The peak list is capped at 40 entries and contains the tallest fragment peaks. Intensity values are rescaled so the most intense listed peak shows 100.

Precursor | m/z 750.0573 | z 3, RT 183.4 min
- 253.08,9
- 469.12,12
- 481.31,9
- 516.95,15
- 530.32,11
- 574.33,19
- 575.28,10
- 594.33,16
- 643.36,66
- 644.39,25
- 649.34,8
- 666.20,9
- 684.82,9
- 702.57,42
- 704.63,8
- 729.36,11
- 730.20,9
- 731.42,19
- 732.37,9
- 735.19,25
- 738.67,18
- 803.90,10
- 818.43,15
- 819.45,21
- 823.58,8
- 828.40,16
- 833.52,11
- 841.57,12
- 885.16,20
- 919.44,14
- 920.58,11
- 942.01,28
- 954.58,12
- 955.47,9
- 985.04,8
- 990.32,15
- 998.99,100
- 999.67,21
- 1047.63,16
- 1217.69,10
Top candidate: (+229.16)-DNAIPTIFDLTSHLNNPH
Assignment confidence: 0.99
Precursor mass error: +0.6 ppm | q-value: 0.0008 | Species: Homo sapiens | Residues the ladder does not order: D1-A3, P5-T6, P17-H18
Fragment annotation:
- 253.08,9 <y2>
- 469.12,12 <unassigned>
- 481.31,9 <y4>
- 516.95,15 <y9++>
- 530.32,11 <b3>
- 574.33,19 <y10++>
- 575.28,10 <unassigned>
- 594.33,16 <y5>
- 643.36,66 <b4>
- 644.39,25 <b4 13C>
- 649.34,8 <unassigned>
- 666.20,9 <unassigned>
- 684.82,9 <unassigned>
- 702.57,42 <unassigned>
- 704.63,8 <y12++>
- 729.36,11 <unassigned>
- 730.20,9 <unassigned>
- 731.42,19 <y6>
- 732.37,9 <y6 13C>
- 735.19,25 <unassigned>
- 738.67,18 <unassigned>
- 803.90,10 <y14++>
- 818.43,15 <y7>
- 819.45,21 <unassigned>
- 823.58,8 <b6-H2O>
- 828.40,16 <b13++>
- 833.52,11 <unassigned>
- 841.57,12 <b6>
- 885.16,20 <unassigned>
- 919.44,14 <y8>
- 920.58,11 <unassigned>
- 942.01,28 <unassigned>
- 954.58,12 <b7>
- 955.47,9 <b7 13C>
- 985.04,8 <unassigned>
- 990.32,15 <unassigned>
- 998.99,100 <b16++>
- 999.67,21 <unassigned>
- 1047.63,16 <unassigned>
- 1217.69,10 <unassigned>

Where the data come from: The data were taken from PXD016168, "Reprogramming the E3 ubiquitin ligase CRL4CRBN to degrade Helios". Taxon: Homo sapiens. Sample details: run type: fraction series; strain: Jurkat; material: cells; health: T-cell acute lymphoblastic leukemia cell line; time: 4 hours; tmt channels: vehicle (DMSO) x3, ALV1 1 µM, ALV2 1 µM; fraction: 23. The protein sample was treated with trypsin for digestion. The peptide ions were fragmented by CID; the mass spectrometer was Orbitrap Fusion Lumos. Fragments were measured at unit resolution, so match them within 0.5 m/z.